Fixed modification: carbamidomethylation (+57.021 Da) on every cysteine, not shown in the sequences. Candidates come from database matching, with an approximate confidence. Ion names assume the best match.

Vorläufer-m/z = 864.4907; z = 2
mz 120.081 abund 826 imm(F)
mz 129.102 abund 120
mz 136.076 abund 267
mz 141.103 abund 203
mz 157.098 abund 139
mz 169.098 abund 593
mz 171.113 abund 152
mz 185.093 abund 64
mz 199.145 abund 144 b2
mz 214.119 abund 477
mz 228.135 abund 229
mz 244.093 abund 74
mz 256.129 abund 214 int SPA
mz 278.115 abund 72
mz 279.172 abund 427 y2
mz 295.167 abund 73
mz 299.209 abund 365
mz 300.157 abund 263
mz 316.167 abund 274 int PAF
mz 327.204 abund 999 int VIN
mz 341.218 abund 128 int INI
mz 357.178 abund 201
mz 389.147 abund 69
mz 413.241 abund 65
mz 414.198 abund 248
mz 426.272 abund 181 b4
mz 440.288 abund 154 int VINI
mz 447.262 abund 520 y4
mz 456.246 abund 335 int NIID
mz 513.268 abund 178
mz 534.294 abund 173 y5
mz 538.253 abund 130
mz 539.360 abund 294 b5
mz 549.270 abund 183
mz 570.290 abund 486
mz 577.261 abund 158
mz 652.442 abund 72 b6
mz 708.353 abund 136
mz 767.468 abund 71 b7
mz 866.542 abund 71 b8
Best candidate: VVINIIDVNDVSPAFL
Estimated confidence: 0.99
Competing matches: none in contention
Precursor mass error: +9.4 ppm
Intensity explained: 50%
Bond coverage: 9 of 15
Cleavage: one end was not made by the enzyme

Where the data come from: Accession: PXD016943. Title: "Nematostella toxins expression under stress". Origin (species): Nematostella vectensis. The sample: material: whole polyps (3 females pooled); strain: North Carolina population; treatment: control (20 °C, normal conditions). The peptides come from proteins digested with trypsin. The spectra come from Q Exactive, and fragmentation was by HCD.